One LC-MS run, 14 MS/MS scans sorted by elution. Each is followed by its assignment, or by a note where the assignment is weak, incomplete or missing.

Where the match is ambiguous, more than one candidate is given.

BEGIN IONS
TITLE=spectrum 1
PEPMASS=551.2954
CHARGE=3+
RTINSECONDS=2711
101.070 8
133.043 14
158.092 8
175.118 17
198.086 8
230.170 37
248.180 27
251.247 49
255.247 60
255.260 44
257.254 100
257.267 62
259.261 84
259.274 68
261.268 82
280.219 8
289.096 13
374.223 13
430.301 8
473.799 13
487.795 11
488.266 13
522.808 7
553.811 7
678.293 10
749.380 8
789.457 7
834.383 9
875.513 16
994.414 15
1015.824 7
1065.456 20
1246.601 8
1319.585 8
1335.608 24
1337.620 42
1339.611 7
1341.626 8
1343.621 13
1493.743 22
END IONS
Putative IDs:
- (tmt)-K(tmt)AC(cam)GVC(cam)QNTR | highly likely, 90%
Modifications: a TMT 6/10/11-plex tag on the N-terminus, a TMT 6/10/11-plex tag on K1, carbamidomethylation on C3 and carbamidomethylation on C6
Peak annotations: 101.070: imm(Q); 133.043: imm(C(cam)); 158.092: y(1)-NH3; 175.118: y(1); 230.170: intact tag; 487.795: b(5)^2; 678.293: y(5); 834.383: y(7); 875.513: b(4); 994.414: y(8); 1065.456: y(9)

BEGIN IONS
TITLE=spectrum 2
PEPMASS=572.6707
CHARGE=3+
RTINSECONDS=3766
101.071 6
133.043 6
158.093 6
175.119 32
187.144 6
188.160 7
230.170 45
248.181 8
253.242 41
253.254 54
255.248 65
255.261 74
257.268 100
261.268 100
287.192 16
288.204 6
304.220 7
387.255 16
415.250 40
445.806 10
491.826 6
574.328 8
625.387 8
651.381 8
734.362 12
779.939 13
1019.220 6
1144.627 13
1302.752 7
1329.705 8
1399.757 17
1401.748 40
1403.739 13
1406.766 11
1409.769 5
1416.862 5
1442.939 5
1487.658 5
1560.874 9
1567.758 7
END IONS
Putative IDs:
- (tmt)-GQPIK(tmt)C(cam)GQTIR | highly likely, 90%
Modifications: a TMT 6/10/11-plex tag on the N-terminus, a TMT 6/10/11-plex tag on K5 and carbamidomethylation on C6
Peak annotations: 101.071: imm(Q); 133.043: imm(C(cam)); 158.093: y(1)-NH3; 175.119: y(1); 230.170: intact tag; 287.192: b(1); 288.204: y(2); 387.255: a(2); 415.250: b(2); 491.826: b(5)^2; 574.328: y(5); 625.387: b(4); 651.381: y(9)^2; 734.362: y(6)

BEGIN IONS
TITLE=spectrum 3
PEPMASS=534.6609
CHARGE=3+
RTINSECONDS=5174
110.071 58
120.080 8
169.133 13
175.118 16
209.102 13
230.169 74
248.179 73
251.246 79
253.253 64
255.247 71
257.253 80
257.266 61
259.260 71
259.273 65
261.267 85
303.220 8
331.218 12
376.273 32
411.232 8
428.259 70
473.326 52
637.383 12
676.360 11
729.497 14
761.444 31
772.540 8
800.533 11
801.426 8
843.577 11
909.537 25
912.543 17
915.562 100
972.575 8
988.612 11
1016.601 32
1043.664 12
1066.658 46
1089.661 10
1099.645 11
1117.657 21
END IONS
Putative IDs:
- (tmt)-VTVTGLDTPIK(tmt) | highly likely, 85%
Modifications: a TMT 6/10/11-plex tag on the N-terminus and a TMT 6/10/11-plex tag on K11
Peak annotations: 230.169: intact tag; 376.273: y(1); 637.383: y(10)^2; 915.562: y(6); 972.575: y(7); 1016.601: b(8)

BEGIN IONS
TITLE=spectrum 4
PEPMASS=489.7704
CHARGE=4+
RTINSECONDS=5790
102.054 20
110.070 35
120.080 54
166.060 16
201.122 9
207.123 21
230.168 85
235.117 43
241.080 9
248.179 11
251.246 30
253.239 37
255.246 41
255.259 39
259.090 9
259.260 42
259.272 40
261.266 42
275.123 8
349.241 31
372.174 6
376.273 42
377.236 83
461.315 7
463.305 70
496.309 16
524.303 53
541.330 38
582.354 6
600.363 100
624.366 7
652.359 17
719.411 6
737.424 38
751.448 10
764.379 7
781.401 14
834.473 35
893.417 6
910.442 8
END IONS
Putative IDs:
- (tmt)-FFQEEVLPHHSK(tmt) | almost certain, 99%
Modifications: a TMT 6/10/11-plex tag on the N-terminus and a TMT 6/10/11-plex tag on K12
Peak annotations: 102.054: imm(E); 110.070: imm(H); 120.080: imm(F); 207.123: int PH-CO; 230.168: intact tag; 235.117: int PH; 241.080: int EE-H2O; 259.090: int EE; 275.123: int HH; 349.241: a(1); 372.174: int PHH; 376.273: y(1); 377.236: b(1); 463.305: y(2); 496.309: a(2); 524.303: b(2); 582.354: y(3)-H2O; 600.363: y(3); 624.366: a(3); 652.359: b(3); 719.411: y(4)-H2O; 737.424: y(4); 764.379: b(4)-NH3; 781.401: b(4); 834.473: y(5); 893.417: b(5)-NH3; 910.442: b(5)

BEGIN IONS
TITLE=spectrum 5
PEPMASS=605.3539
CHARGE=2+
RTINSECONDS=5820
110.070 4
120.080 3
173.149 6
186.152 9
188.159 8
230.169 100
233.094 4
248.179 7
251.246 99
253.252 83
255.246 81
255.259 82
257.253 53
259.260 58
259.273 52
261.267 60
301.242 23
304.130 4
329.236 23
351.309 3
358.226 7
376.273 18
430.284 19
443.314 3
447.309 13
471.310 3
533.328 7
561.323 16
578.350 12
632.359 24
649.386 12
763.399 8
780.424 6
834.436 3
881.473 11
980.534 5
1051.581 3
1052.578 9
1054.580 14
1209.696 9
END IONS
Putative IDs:
- (tmt)-VTMAMAK(tmt) | almost certain, 99%
Modifications: a TMT 6/10/11-plex tag on the N-terminus and a TMT 6/10/11-plex tag on K7
Peak annotations: 230.169: intact tag; 301.242: a(1); 304.130: int TMA; 329.236: b(1); 376.273: y(1); 430.284: b(2); 447.309: y(2); 533.328: a(3); 561.323: b(3); 578.350: y(3); 632.359: b(4); 649.386: y(4); 763.399: b(5); 780.424: y(5); 834.436: b(6); 881.473: y(6); 1209.696: precursor

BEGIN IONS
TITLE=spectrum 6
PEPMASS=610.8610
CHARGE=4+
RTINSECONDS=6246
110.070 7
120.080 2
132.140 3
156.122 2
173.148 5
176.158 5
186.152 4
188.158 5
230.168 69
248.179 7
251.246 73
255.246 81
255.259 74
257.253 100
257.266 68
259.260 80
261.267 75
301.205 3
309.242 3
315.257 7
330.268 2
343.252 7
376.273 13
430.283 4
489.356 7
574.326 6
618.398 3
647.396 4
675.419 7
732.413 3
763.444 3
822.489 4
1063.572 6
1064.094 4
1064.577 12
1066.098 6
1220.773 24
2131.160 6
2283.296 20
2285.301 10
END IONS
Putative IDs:
- (tmt)-ISMK(tmt)NDK(tmt)NFGELK(tmt) | highly likely, 90%
Modifications: a TMT 6/10/11-plex tag on the N-terminus, a TMT 6/10/11-plex tag on K4, a TMT 6/10/11-plex tag on K7 and a TMT 6/10/11-plex tag on K13
Peak annotations: 120.080: imm(F); 230.168: intact tag; 315.257: a(1); 343.252: b(1); 376.273: y(1); 430.283: b(2); 489.356: y(2); 574.326: b(6)^2; 618.398: y(3); 647.396: y(7)^2; 675.419: y(4); 822.489: y(5)

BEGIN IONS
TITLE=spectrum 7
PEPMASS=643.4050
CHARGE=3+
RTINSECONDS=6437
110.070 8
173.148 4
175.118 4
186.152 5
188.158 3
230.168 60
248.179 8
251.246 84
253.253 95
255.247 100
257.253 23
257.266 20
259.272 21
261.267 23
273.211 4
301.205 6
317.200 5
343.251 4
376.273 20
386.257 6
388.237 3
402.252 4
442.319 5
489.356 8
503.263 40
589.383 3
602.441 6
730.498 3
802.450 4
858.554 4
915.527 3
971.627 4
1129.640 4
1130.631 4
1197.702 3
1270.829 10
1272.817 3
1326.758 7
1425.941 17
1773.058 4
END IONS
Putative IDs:
- (tmt)-SADPK(tmt)IQQLIK(tmt) | almost certain, 99%
Modifications: a TMT 6/10/11-plex tag on the N-terminus, a TMT 6/10/11-plex tag on K5 and a TMT 6/10/11-plex tag on K11
Peak annotations: 230.168: intact tag; 317.200: b(1); 376.273: y(1); 388.237: b(2); 489.356: y(2); 503.263: b(3); 602.441: y(3); 730.498: y(4); 858.554: y(5); 971.627: y(6); 1326.758: b(8); 1425.941: y(8)

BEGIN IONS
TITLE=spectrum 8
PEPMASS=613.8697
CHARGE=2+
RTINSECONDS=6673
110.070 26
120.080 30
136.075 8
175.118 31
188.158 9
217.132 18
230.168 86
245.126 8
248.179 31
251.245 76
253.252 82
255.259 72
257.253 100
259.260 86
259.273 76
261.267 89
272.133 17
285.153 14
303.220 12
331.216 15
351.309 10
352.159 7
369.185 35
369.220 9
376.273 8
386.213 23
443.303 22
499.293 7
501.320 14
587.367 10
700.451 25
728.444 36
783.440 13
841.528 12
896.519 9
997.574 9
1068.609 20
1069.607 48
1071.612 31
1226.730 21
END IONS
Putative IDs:
- (tmt)-TLGNLLPNR | almost certain, 99%
Modifications: a TMT 6/10/11-plex tag on the N-terminus
Peak annotations: 175.118: y(1); 230.168: intact tag; 272.133: y(2)-NH3; 303.220: a(1); 331.216: b(1); 369.185: y(3)-NH3; 386.213: y(3); 499.293: y(4); 501.320: b(3); 700.451: a(5); 728.444: b(5); 783.440: y(7); 841.528: b(6); 896.519: y(8); 1226.730: precursor

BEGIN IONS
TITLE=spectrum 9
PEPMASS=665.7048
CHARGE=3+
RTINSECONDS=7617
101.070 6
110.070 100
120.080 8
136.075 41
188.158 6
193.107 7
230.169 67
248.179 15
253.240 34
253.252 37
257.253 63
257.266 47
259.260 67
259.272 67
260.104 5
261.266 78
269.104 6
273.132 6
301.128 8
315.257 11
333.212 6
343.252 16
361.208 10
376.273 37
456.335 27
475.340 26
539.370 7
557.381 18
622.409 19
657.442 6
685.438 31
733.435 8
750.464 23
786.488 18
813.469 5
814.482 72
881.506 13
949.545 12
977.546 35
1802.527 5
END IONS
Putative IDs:
- (tmt)-LLTQEYHMQFVK(tmt) | almost certain, 99%
Modifications: a TMT 6/10/11-plex tag on the N-terminus and a TMT 6/10/11-plex tag on K12
Peak annotations: 101.070: imm(Q); 110.070: imm(H); 120.080: imm(F); 136.075: imm(Y); 230.169: intact tag; 260.104: int MQ; 269.104: int HM; 273.132: int YH-CO; 301.128: int YH; 315.257: a(1); 343.252: b(1); 376.273: y(1); 456.335: b(2); 475.340: y(2); 539.370: b(3)-H2O; 557.381: b(3); 622.409: y(3); 657.442: a(4); 685.438: b(4); 733.435: y(4)-NH3; 750.464: y(4); 786.488: a(5); 814.482: b(5); 881.506: y(5); 949.545: a(6); 977.546: b(6)

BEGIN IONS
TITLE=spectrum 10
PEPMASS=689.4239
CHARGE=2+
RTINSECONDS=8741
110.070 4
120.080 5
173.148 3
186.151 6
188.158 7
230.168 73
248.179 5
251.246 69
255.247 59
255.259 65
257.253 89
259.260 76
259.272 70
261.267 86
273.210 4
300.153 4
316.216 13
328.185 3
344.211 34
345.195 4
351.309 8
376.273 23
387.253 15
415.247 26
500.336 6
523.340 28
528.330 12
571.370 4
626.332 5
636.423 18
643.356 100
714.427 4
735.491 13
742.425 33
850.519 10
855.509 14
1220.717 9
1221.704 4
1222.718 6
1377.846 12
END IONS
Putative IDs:
- (tmt)-NALDVIFK(tmt) | almost certain, 99%
Modifications: a TMT 6/10/11-plex tag on the N-terminus and a TMT 6/10/11-plex tag on K8
Peak annotations: 120.080: imm(F); 230.168: intact tag; 300.153: int ALD; 316.216: a(1); 328.185: int LDV; 344.211: b(1); 376.273: y(1); 387.253: a(2); 415.247: b(2); 500.336: a(3); 523.340: y(2); 528.330: b(3); 626.332: b(4)-NH3; 636.423: y(3); 643.356: b(4); 714.427: a(5); 735.491: y(4); 742.425: b(5); 850.519: y(5); 855.509: b(6); 1377.846: precursor

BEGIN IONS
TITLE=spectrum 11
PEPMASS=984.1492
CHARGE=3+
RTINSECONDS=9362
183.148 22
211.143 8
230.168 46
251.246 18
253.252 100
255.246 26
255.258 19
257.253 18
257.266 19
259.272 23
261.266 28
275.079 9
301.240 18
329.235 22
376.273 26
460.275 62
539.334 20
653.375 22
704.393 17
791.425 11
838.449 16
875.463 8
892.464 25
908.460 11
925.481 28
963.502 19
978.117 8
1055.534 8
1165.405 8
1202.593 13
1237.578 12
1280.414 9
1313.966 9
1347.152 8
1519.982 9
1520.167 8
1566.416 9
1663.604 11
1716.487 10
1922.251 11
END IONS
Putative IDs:
- (tmt)-VMPFSTAC(cam)NTPLSNFESGQNYK(tmt) | almost certain, 99%
Modifications: a TMT 6/10/11-plex tag on the N-terminus, carbamidomethylation on C8 and a TMT 6/10/11-plex tag on K22
Peak annotations: 230.168: intact tag; 301.240: a(1); 329.235: b(1); 376.273: y(1); 460.275: b(2); 539.334: y(2); 653.375: y(3); 704.393: b(4); 791.425: b(5); 838.449: y(5); 892.464: b(6); 908.460: y(6)-NH3; 925.481: y(6); 963.502: b(7); 1237.578: b(9)

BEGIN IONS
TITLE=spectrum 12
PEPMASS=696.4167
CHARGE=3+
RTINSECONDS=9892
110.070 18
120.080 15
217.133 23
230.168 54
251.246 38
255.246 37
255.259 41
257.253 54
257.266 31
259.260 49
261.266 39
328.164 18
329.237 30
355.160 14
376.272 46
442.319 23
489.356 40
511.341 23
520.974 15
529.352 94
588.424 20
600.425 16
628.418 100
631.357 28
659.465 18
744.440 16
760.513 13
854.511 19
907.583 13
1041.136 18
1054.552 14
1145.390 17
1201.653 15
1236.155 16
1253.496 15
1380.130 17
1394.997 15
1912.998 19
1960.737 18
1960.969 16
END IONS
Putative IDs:
- (tmt)-VLSVPEQTPFTAVLK(tmt) | almost certain, 99%
Modifications: a TMT 6/10/11-plex tag on the N-terminus and a TMT 6/10/11-plex tag on K15
Peak annotations: 120.080: imm(F); 230.168: intact tag; 329.237: b(1); 355.160: int PEQ; 376.272: y(1); 442.319: b(2); 489.356: y(2); 511.341: b(3)-H2O; 529.352: b(3); 588.424: y(3); 600.425: a(4); 628.418: b(4); 659.465: y(4); 760.513: y(5); 854.511: b(6); 907.583: y(6)

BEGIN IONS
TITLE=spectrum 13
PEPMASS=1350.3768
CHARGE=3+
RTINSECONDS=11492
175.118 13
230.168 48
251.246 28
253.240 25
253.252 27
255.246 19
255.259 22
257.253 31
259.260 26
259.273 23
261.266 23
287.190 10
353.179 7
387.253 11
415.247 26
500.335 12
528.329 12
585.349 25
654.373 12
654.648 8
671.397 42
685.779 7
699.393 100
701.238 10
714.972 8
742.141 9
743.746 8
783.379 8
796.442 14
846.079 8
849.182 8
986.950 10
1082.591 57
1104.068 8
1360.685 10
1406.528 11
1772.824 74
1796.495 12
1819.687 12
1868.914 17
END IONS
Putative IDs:
- (tmt)-GQLGNPPPGTIIDTEVTK(tmt)PEWYDFFLVSQSVR | highly likely, 90%
Modifications: a TMT 6/10/11-plex tag on the N-terminus and a TMT 6/10/11-plex tag on K18
Peak annotations: 175.118: y(1); 230.168: intact tag; 287.190: b(1); 353.179: int PPGT; 387.253: a(2); 415.247: b(2); 500.335: a(3); 528.329: b(3); 585.349: b(4); 671.397: a(5); 699.393: b(5); 796.442: b(6); 1082.591: y(9); 1360.685: y(11)

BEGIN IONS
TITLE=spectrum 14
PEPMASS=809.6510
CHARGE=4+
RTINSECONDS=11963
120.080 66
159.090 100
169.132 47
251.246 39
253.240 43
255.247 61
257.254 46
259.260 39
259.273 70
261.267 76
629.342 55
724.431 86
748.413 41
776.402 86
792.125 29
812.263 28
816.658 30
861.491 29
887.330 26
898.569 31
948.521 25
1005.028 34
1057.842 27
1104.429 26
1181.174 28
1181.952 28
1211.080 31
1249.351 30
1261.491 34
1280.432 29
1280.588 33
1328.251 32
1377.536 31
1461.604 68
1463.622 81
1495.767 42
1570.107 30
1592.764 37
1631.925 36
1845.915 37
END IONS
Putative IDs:
- (tmt)-DNLGFPVTDWLYSSWNYSHPPLLER | about even, 60%
Peak annotations: 120.080: imm(F); 159.090: imm(W); 629.342: b(4); 724.431: y(6); 748.413: a(5); 776.402: b(5); 861.491: y(7); 948.521: y(8)

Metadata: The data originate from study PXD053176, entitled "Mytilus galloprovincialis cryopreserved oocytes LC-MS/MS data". Species of origin: Mytilus galloprovincialis. The sample: material: oocytes; multiplexed conditions: seawater control, DMSO 1.5 M, ethylene glycol 1.5 M, each cryoprotectant with flash freezing or monitored slow freezing; fraction: 7. Protease for the digest: trypsin. Instrument used: LTQ Orbitrap Elite.